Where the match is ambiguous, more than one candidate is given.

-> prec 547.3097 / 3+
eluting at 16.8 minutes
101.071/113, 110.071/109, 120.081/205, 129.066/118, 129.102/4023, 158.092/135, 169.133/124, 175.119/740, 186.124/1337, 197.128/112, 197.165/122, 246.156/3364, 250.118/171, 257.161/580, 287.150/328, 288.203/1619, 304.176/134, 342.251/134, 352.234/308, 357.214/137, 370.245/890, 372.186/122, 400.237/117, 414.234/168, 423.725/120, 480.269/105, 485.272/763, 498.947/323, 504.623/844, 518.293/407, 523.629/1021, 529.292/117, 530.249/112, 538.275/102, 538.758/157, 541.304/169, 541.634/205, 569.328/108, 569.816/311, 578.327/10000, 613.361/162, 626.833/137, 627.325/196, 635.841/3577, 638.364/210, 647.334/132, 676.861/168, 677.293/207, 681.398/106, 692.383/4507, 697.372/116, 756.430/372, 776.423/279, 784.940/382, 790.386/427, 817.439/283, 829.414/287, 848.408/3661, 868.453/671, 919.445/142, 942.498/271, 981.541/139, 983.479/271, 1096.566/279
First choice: AGKIDPVIGRDTEIR, 99%
Modifications: none
Molecular formula: C70H122N22O23
Theoretical neutral mass: 1638.9053 Da
Precursor mass error: +1.2 ppm
Matched intensity: 66%
Backbone bonds with an ion: 10 of 14
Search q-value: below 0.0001
Protein's organism: Akkermansia muciniphila
Residues the ladder does not order: P6-V7, G9-D11, T12-E13
Explained peaks: y1+ +R 175.119 | y2+ +I 288.203 | y4+ +TE 518.293 | y7++ +GRD 423.725 | y8++ +I 480.269 | y10++ +PV 578.327 | y11++ +D 635.841 | y12++ +I 692.383 | y13++ +K 756.430 | y13+++ 504.623 | y14++ +G 784.940 | y14+++ 523.629 | b2+ +AG 129.066 | b3+ +K 257.161 | b4+ +I 370.245 | b5+ +D 485.272 | b7+ +PV 681.398 | b13++ 676.861 | y1-NH3+ 158.092 | y7-NH3+ 829.414 | y8-NH3+ 942.498 | y10-NH3++ 569.816 | y11-H2O++ 626.833 | y11-NH3++ 627.325 | y14-NH3++ 776.423 | b3-H2O++ 120.081 | b4-H2O+ 352.234 | a2+ 101.071 | a4+ 342.251 | parent-H2O+++ 541.304 | parent-NH3+++ 541.634 | PV-CO internal 169.133 | GK internal 186.124 | PV internal 197.128 | KID internal 357.214 | GKID internal 414.234 | PVIGRD internal 638.364

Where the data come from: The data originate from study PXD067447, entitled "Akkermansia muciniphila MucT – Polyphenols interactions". Species sampled: Akkermansia muciniphila ATCC BAA-835. Enzyme: trypsin. Instrument: Orbitrap Exploris 480 (fragmentation by HCD).